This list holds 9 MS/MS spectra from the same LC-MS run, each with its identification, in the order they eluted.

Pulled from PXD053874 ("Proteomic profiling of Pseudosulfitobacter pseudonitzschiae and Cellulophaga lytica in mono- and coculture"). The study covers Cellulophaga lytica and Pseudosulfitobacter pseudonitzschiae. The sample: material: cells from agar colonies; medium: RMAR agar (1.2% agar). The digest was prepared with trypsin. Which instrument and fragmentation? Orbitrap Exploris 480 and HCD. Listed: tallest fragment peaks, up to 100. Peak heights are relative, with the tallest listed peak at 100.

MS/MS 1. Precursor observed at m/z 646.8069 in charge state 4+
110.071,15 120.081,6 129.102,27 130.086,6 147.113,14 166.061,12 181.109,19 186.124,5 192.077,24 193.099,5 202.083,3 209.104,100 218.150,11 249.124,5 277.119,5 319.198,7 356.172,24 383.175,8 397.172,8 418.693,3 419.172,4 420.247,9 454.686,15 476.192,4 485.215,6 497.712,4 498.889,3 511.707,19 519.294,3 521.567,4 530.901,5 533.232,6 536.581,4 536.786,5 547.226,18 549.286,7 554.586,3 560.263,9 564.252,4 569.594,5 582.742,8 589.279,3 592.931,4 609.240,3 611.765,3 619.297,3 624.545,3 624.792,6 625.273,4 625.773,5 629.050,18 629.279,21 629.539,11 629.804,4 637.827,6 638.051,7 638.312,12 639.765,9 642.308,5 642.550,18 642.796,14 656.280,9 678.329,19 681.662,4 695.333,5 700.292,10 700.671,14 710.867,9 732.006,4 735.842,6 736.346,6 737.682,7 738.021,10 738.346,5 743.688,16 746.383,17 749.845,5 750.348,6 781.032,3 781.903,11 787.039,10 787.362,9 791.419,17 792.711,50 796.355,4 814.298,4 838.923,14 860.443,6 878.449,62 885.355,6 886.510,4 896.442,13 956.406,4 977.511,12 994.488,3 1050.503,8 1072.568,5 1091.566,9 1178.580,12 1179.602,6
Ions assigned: 110.071 = imm H | 120.081 = imm F | 129.102 = y1-18 | 130.086 = y1-17 | 147.113 = y1 | 181.109 = a2 | 186.124 = internal-GK | 202.083 = internal-SN | 209.104 = b2 | 218.150 = y2 | 249.124 = internal-FE-28 | 277.119 = internal-FE | 319.198 = y3 | 356.172 = b3 | 397.172 = b8^2+ | 420.247 = y4 | 454.686 = b9^2+ | 485.215 = b4 | 511.707 = b10^2+ | 547.226 = b11^2+ | 549.286 = y5 | 569.594 = b18^3+ | 582.742 = b12^2+ | 629.050 = y25^4+ | 639.765 = b14^2+ | 642.308 = precursor-18^4+ | 642.550 = precursor-17^4+ | 642.796 = precursor-17^4+ isotope | 656.280 = b7 | 678.329 = y6 | 681.662 = y21^3+ | 700.671 = y22^3+ | 710.867 = y14^2+ | 743.688 = y23^3+ | 746.383 = y15^2+ | 781.903 = y16^2+ | 791.419 = y7 | 792.711 = y24^3+ | 838.923 = y17^2+ | 860.443 = y8-18 | 878.449 = y8 | 896.442 = y18^2+ | 977.511 = y9 | 1050.503 = y22^2+ | 1091.566 = y10 | 1178.580 = y11
Candidate: AHFEGGGHDNAAGGKSNVSLEETTAK (confidence 0.99)
Mass error: +1.4 ppm; Explained intensity: 68%

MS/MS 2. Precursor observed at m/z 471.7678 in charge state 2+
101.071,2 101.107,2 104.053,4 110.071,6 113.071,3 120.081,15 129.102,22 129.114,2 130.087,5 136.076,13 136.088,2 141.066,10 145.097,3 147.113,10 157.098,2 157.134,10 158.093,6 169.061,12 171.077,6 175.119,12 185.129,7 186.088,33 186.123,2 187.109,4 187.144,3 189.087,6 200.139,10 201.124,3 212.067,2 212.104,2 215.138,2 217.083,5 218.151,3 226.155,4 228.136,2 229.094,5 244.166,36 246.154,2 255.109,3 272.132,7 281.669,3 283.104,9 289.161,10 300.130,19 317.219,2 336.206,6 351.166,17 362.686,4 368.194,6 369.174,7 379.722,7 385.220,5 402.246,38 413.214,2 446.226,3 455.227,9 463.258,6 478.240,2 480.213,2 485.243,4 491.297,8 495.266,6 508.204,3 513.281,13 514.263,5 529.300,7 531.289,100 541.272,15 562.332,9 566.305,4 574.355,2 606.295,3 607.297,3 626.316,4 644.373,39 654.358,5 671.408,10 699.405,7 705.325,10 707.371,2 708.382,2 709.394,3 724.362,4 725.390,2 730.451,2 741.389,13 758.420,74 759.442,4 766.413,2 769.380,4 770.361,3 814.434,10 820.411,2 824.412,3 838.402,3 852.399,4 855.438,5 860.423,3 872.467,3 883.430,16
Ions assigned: 101.107 = a1 | 129.102 = y1-18 | 130.087 = y1-17 | 147.113 = y1 | 200.139 = y2-18 | 201.124 = y2-17 | 218.151 = y2 | 317.219 = y3 | 463.258 = precursor-17^2+ | 529.300 = y5 | 626.316 = b6 | 699.405 = y7 | 707.371 = b7-18 | 725.390 = b7 | 814.434 = y8
Candidate: KDGLPDVAK (confidence 0.90)
Mass error: +3.0 ppm; Explained intensity: 11%
Likely co-fragmented peptide: ANNIELNR, charge 2, m/z 472.25; its peaks: 175.119 = y1 | 186.088 = b2 | 289.161 = y2 | 300.130 = b3 | 402.246 = y3 | 413.214 = b4 | 531.289 = y4 | 644.373 = y5 | 758.420 = y6 | 872.467 = y7

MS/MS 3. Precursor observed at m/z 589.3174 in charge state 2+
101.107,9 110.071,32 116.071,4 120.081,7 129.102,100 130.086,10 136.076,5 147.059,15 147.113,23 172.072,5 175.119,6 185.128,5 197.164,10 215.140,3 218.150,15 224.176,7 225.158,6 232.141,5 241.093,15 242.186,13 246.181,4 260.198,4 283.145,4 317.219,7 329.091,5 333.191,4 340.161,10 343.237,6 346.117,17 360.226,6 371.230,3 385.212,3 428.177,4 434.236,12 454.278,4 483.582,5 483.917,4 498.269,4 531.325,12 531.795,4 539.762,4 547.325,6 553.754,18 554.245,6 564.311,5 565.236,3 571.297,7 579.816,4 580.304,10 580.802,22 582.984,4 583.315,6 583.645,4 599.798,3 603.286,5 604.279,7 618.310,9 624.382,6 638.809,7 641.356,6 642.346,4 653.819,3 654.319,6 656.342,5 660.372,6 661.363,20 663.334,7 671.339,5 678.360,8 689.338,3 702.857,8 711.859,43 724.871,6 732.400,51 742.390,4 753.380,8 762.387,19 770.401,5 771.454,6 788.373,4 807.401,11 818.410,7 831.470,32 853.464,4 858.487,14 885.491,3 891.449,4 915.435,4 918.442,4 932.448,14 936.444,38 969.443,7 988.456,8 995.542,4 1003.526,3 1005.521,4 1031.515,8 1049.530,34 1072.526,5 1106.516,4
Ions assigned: 101.107 = a1 | 120.081 = imm F | 129.102 = y1-18 | 130.086 = y1-17 | 147.113 = y1 | 224.176 = b2-18 | 225.158 = b2-17 | 242.186 = b2 | 246.181 = y2 | 343.237 = a3 | 360.226 = y3 | 371.230 = b3 | 564.311 = y5 | 580.304 = precursor-18^2+ | 580.802 = precursor-17^2+ | 654.319 = b6-17 | 671.339 = b6 | 678.360 = y6 | 807.401 = y7 | 818.410 = b7 | 915.435 = b8-17 | 918.442 = y8-18 | 932.448 = b8 | 936.444 = y8 | 1003.526 = a9 | 1031.515 = b9 | 1049.530 = y9
Candidate: KLEENGFNVK (confidence 0.99)
Mass error: +5.4 ppm; Explained intensity: 38%
Likely co-fragmented peptide: KLTPGGSEHSFGIHVAK, charge 3, m/z 588.99; its peaks: 218.150 = y2 | 317.219 = y3 | 454.278 = y4 | 624.382 = y6 | 770.401 = b8 | 771.454 = y7 | 858.487 = y8 | 995.542 = y9

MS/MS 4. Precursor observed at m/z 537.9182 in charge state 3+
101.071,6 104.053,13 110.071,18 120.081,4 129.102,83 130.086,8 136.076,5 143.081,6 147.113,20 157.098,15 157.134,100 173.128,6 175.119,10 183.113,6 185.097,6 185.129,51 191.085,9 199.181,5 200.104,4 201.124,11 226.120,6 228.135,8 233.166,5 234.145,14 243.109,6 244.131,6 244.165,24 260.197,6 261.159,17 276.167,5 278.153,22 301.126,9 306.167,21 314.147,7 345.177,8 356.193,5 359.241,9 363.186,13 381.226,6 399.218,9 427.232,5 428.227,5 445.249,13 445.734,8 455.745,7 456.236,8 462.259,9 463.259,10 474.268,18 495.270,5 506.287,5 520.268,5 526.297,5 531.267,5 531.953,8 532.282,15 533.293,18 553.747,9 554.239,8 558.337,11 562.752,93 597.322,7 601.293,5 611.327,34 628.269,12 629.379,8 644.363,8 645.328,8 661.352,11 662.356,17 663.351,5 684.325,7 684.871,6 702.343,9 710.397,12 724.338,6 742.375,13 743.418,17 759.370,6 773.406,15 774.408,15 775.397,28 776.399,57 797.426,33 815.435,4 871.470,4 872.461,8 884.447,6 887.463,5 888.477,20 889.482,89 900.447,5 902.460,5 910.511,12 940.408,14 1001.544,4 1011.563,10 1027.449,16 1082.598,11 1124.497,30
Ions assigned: 104.053 = imm M | 110.071 = imm H | 129.102 = a2 | 130.086 = y1-17 | 147.113 = y1 | 157.098 = b2 | 381.226 = y3 | 495.270 = y4 | 553.747 = y10-18^2+ | 554.239 = y10-17^2+ | 562.752 = y10^2+ | 628.269 = y11^2+ | 724.338 = y6 | 759.370 = b8 | 940.408 = y8 | 1027.449 = y9 | 1124.497 = y10
Candidate: GVISMPSSENDNPHK (confidence 0.98)
Mass error: -1.9 ppm; Explained intensity: 25%
Likely co-fragmented peptide: KDSAQATLSVHDALR, charge 3, m/z 537.96; its peaks: 175.119 = y1 | 244.131 = b2 | 359.241 = y3 | 474.268 = y4 | 601.293 = b6 | 611.327 = y5 | 702.343 = b7 | 710.397 = y6 | 797.426 = y7 | 902.460 = b9 | 910.511 = y8 | 1011.563 = y9 | 1082.598 = y10

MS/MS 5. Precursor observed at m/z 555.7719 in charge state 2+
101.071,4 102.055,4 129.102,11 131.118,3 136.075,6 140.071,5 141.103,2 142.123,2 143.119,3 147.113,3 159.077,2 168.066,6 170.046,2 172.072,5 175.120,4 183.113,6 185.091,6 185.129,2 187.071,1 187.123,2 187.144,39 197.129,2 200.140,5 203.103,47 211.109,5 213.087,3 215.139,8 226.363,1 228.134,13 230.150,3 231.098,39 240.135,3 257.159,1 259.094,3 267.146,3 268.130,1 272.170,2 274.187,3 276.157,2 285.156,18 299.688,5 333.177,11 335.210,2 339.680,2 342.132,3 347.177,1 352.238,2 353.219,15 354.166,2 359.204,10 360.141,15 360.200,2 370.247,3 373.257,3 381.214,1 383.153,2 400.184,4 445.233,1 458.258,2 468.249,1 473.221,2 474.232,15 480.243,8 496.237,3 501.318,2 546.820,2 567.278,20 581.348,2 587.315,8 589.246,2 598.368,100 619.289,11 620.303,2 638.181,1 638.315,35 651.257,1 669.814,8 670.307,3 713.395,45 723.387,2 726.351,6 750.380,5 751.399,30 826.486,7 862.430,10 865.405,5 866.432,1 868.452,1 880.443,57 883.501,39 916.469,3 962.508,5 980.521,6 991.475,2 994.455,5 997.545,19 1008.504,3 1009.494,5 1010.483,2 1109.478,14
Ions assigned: 102.055 = imm E | 129.102 = y1-18 | 147.113 = y1 | 203.103 = a2 | 213.087 = b2-18 | 231.098 = b2 | 276.157 = y2 | 333.177 = y3 | 342.132 = b3-18 | 360.141 = b3 | 445.233 = a4 | 473.221 = b4 | 480.243 = y4 | 496.237 = y9-18^2+ | 567.278 = y5 | 620.303 = y6-18 | 638.315 = y6 | 751.399 = y7 | 862.430 = y8-18 | 880.443 = y8 | 991.475 = y9-18 | 1009.494 = y9
Candidate: TEELASFGEK (confidence 0.99)
Mass error: +4.7 ppm; Explained intensity: 36%
Likely co-fragmented peptide: TIITKDEDYIDSPR, charge 3, m/z 555.95; its peaks: 175.120 = y1 | 215.139 = b2 | 272.170 = y2 | 359.204 = y3 | 474.232 = y4 | 587.315 = y5 | 750.380 = y6 | 865.405 = y7 | 916.469 = b8 | 994.455 = y8 | 1109.478 = y9

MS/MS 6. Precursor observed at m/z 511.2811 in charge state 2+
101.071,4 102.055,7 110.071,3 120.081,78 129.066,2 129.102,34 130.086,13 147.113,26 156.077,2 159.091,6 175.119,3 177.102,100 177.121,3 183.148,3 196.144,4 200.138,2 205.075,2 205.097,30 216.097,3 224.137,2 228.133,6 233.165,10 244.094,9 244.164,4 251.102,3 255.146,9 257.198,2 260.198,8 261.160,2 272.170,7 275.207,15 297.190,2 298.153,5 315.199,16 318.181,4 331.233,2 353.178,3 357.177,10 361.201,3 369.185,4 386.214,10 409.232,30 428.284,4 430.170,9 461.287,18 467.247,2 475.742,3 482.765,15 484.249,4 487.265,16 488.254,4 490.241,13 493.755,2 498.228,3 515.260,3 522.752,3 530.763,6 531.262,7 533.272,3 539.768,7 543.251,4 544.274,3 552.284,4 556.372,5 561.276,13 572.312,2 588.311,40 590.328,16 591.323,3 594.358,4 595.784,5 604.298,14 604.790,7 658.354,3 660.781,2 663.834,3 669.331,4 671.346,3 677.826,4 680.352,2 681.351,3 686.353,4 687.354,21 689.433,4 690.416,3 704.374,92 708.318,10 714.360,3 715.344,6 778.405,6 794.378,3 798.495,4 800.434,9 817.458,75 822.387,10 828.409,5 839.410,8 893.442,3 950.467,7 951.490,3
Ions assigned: 102.055 = imm E | 120.081 = imm F | 129.102 = y1-18 | 130.086 = y1-17 | 147.113 = y1 | 159.091 = imm W | 177.102 = a2 | 200.138 = internal-IN-28 | 205.097 = b2 | 216.097 = internal-NE-28 | 228.133 = internal-IN | 233.165 = internal-FI-28 | 244.094 = internal-NE | 257.198 = y2-18 | 261.160 = internal-FI | 275.207 = y2 | 318.181 = b3 | 357.177 = internal-INE | 409.232 = y6^2+ | 430.170 = internal-NEW | 461.287 = y3 | 482.765 = y7^2+ | 543.251 = b5-18 | 590.328 = y4 | 704.374 = y5 | 800.434 = y6-17 | 817.458 = y6
Candidate: GFINEWKK (confidence 0.90)
Mass error: +8.2 ppm; Explained intensity: 60%

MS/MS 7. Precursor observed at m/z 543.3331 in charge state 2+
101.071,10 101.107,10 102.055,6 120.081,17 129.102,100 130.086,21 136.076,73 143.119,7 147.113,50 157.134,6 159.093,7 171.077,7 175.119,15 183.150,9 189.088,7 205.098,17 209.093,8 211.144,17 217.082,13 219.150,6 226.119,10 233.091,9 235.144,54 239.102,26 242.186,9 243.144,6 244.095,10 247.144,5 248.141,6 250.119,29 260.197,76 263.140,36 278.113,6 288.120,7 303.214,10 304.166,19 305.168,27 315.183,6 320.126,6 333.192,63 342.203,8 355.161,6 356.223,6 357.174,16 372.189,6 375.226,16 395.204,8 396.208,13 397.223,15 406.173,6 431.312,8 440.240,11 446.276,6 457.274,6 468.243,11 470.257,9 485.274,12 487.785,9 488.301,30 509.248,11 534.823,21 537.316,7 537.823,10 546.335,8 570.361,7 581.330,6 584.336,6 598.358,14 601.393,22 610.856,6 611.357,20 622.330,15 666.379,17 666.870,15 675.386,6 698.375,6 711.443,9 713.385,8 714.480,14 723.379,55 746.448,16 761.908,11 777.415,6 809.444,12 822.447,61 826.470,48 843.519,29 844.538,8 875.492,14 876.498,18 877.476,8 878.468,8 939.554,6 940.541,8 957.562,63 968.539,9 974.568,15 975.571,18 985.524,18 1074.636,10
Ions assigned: 101.107 = a1 | 102.055 = imm E | 129.102 = y1-18 | 130.086 = y1-17 | 147.113 = y1 | 226.119 = b2-17 | 242.186 = y2-18 | 243.144 = b2 | 260.197 = y2 | 342.203 = internal-ILD | 355.161 = b3-17 | 356.223 = b6^2+ | 372.189 = b3 | 375.226 = y3 | 457.274 = a4 | 468.243 = b4-17 | 485.274 = b4 | 534.823 = precursor-17^2+ | 570.361 = a5 | 581.330 = b5-17 | 598.358 = b5 | 601.393 = y5 | 711.443 = b6 | 714.480 = y6 | 809.444 = b7-17 | 826.470 = b7 | 843.519 = y7 | 939.554 = b8 | 940.541 = y8-17 | 957.562 = y8
Candidate: KNEIILDLK (confidence 0.99)
Mass error: +2.2 ppm; Explained intensity: 36%
Likely co-fragmented peptide: NYQFVVESLDKKR, charge 3, m/z 542.63; its peaks: 175.119 = y1 | 278.113 = b2 | 303.214 = y2 | 406.173 = b3 | 431.312 = y3 | 546.335 = y4 | 746.448 = y6 | 875.492 = y7 | 974.568 = y8

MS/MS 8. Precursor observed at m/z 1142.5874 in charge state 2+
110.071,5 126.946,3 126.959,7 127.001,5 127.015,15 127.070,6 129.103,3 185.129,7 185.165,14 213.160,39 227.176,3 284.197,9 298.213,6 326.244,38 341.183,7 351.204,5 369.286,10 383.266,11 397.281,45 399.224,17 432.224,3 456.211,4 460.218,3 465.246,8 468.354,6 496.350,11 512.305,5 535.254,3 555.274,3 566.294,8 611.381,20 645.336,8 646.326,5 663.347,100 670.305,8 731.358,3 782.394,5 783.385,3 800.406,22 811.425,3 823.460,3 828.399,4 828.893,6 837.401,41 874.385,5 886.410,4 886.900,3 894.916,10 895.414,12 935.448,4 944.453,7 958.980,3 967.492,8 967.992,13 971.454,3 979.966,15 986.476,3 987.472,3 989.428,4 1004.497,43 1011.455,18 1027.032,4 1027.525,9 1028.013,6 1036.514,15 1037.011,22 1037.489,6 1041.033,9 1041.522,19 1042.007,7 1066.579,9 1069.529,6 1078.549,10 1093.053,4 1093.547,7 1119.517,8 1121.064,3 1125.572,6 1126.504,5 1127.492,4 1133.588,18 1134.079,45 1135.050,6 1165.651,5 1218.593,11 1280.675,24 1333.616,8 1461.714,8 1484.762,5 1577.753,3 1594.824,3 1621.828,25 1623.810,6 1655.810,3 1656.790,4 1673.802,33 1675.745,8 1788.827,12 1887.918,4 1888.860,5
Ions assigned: 110.071 = imm H | 129.103 = y1-18 | 185.129 = internal-LA | 185.165 = a2 | 213.160 = b2 | 227.176 = internal-LL | 284.197 = internal-LAV | 298.213 = internal-LLA | 326.244 = b3 | 341.183 = internal-PDK | 351.204 = y3 | 369.286 = a4 | 397.281 = b4 | 399.224 = internal-LAVD | 456.211 = internal-DPDK | 460.218 = internal-PTNF | 465.246 = y4 | 468.354 = a5 | 496.350 = b5 | 566.294 = y5 | 611.381 = b6 | 645.336 = y6-18 | 646.326 = y6-17 | 663.347 = y6 | 670.305 = internal-PDKDVD | 731.358 = y13^2+ | 782.394 = y7-18 | 783.385 = y7-17 | 800.406 = y7 | 811.425 = b15^2+ | 823.460 = b8 | 828.399 = y15-18^2+ | 828.893 = y15-17^2+ | 837.401 = y15^2+ | 886.410 = y16-17^2+ | 894.916 = y16^2+ | 895.414 = y16^2+ isotope | 935.448 = y17-18^2+ | 944.453 = y17^2+ | 958.980 = b18-17^2+ | 967.492 = b18^2+ | 967.992 = b18^2+ isotope | 971.454 = y18-17^2+ | 979.966 = y18^2+ | 986.476 = y9-18 | 987.472 = y9-17 | 1004.497 = y9 | 1036.514 = y19^2+ | 1037.011 = y19^2+ isotope | 1041.033 = b19^2+ | 1066.579 = b10 | 1069.529 = b20^2+ | 1093.053 = y20^2+ | 1093.547 = y20^2+ isotope | 1119.517 = y10 | 1133.588 = precursor-18^2+ | 1134.079 = precursor-17^2+ | 1165.651 = b11 | 1218.593 = y11 | 1280.675 = b12 | 1333.616 = y12 | 1461.714 = y13 | 1484.762 = b14 | 1621.828 = b15 | 1656.790 = y15-17 | 1673.802 = y15 | 1788.827 = y16
Candidate: VLLAVDPDKDVDGFHPTNFGK (confidence 0.99)
Mass error: +2.9 ppm; Explained intensity: 81%

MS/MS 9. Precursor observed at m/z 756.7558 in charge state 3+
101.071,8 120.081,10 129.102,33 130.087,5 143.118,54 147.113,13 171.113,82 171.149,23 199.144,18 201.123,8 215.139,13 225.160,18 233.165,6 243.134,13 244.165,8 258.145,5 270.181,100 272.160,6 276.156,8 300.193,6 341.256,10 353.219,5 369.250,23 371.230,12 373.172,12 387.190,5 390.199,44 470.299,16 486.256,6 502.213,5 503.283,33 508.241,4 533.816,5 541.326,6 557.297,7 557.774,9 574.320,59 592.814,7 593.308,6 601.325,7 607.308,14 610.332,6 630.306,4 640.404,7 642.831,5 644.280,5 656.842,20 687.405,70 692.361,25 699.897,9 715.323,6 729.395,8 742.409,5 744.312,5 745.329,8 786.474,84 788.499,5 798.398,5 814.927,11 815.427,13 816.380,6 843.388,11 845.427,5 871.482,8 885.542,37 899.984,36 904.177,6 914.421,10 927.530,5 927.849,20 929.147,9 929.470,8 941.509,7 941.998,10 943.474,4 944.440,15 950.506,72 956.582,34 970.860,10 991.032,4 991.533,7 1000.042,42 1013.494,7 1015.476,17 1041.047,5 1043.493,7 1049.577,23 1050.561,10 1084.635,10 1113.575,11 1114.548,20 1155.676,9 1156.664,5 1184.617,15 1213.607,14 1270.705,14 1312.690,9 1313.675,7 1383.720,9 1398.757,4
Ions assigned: 101.071 = imm Q | 129.102 = y1-18 | 130.087 = y1-17 | 143.118 = a2 | 147.113 = y1 | 171.113 = b2 | 171.149 = internal-VV-28 | 199.144 = internal-VV | 201.123 = internal-VT | 258.145 = y2-18 | 270.181 = b3 | 272.160 = internal-TGL | 276.156 = y2 | 300.193 = internal-VVT | 341.256 = a4 | 369.250 = b4 | 371.230 = internal-VTGL | 373.172 = y3-17 | 387.190 = internal-TGLD | 390.199 = y3 | 470.299 = b5 | 486.256 = y4-17 | 503.283 = y4 | 533.816 = y10-18^2+ | 557.297 = b11^2+ | 574.320 = y5 | 592.814 = b12^2+ | 640.404 = b7 | 656.842 = b13^2+ | 687.405 = y6 | 692.361 = b14^2+ | 699.897 = y13^2+ | 786.474 = y7 | 814.927 = y15^2+ | 815.427 = y15^2+ isotope | 885.542 = y8 | 899.984 = y17^2+ | 941.509 = y18-18^2+ | 941.998 = y18-17^2+ | 950.506 = y18^2+ | 956.582 = y9 | 991.032 = y19-18^2+ | 991.533 = y19-17^2+ | 1000.042 = y19^2+ | 1049.577 = y20^2+ | 1084.635 = y10 | 1113.575 = b11 | 1155.676 = y11 | 1184.617 = b12 | 1270.705 = y12 | 1383.720 = b14
Candidate: AVVVTGLDDKDAQAVVLAINEK (confidence 0.99)
Mass error: +3.7 ppm; Explained intensity: 74%